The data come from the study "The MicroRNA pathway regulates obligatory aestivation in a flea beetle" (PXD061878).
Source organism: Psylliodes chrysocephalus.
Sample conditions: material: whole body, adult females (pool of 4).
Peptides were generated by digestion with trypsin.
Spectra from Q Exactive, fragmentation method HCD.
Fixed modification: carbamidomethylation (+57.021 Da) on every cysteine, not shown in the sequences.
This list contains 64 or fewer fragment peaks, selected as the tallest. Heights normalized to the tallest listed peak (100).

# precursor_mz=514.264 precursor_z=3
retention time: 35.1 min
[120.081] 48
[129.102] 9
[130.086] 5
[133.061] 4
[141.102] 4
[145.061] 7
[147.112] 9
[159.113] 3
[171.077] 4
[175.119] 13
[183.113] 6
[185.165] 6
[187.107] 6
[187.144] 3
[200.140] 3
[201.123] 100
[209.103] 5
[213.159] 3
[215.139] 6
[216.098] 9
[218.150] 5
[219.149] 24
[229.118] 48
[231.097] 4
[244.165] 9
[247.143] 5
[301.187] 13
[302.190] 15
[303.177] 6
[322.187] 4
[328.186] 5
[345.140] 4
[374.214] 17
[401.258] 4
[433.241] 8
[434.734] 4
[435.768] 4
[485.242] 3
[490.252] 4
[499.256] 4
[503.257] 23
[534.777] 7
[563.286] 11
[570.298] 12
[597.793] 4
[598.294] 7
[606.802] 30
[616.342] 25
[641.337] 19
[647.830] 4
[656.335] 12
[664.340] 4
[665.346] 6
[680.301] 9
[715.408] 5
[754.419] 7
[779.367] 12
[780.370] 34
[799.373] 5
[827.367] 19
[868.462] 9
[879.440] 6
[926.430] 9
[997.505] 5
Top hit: AHLENGGFVLEAGAR
Estimated confidence: 90%
Mods: none; Elemental formula: C67H105N21O21; From protein: Pathogenesis-related protein 5-like (PSYICH_LOCUS6221, A0A9P0CP84); Location: 45-59
Identified fragments:
Imm-F	120.081
y6	616.342
y5	503.257
y4	374.214
y1	175.119
y3	303.177
b2	209.103
y7	715.408
b3	322.187
y5-H2O	485.242
Another precursor seems to contribute: DLVSGAENLAHNTAK/3 at m/z 513.93, with y1 147.112, y2 218.150, b2 229.118, b3 328.186, y4 433.241, y5 570.298, y6 641.337, y7 754.419, y8 868.462, y9 997.505